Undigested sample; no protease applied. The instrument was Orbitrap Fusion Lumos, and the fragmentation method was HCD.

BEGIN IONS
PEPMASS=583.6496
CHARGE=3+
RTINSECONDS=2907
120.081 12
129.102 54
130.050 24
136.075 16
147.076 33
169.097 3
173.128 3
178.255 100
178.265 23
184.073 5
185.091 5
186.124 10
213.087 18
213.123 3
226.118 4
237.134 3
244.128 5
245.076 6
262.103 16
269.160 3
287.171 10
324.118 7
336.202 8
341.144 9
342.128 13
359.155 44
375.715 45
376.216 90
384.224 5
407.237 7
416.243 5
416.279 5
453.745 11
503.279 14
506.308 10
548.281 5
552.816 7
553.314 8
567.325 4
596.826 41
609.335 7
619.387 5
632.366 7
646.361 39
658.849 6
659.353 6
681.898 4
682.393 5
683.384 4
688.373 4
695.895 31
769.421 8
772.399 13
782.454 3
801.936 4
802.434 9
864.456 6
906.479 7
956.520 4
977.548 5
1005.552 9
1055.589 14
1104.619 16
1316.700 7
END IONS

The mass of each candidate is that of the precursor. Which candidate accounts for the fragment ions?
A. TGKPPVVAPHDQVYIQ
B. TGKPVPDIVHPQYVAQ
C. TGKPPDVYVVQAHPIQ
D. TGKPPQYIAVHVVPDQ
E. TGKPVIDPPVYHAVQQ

D.

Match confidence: almost certain
Peak assignments:
130.050: y(1)-NH3
136.075: imm(Y)
147.076: y(1)
245.076: y(2)-NH3
262.103: y(2)
269.160: b(3)-H2O
287.171: b(3)
336.202: int(VHV)
341.144: y(3)-H2O
342.128: y(3)-NH3
359.155: y(3)
384.224: b(4)
407.237: int(AVHV)
596.826: b(11)(2+)
609.335: b(6)
646.361: b(12)(2+)
695.895: b(13)(2+)
772.399: b(7)
801.936: b(15)(2+)
864.456: y(8)
956.520: b(9)
977.548: y(9)
1055.589: b(10)